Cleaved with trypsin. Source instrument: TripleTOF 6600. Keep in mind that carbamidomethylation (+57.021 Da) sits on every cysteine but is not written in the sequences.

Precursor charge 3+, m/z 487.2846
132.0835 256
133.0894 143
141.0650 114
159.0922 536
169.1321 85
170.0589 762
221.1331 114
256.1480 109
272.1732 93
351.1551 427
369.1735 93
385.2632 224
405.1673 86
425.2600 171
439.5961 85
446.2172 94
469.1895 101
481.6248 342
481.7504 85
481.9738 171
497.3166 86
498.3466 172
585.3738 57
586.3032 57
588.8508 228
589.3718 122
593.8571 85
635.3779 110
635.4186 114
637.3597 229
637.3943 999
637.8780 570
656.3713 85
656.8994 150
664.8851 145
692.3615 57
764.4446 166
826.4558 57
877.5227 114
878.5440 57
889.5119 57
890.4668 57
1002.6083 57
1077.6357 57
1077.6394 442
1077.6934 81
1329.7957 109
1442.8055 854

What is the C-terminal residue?
It is arginine (R).

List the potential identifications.
WPVSLLEHILPR
Reliability: 99%

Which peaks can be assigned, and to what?
637.3943 is y11++; 159.0922 is Imm-W; 1077.6394 is y9; 588.8508 is y10++; 385.2632 is y3; 498.3466 is y4; 425.2600 is y11+++; 764.4446 is y6; 877.5227 is y7; 256.1480 is a2; 272.1732 is y2; 481.7504 is b8++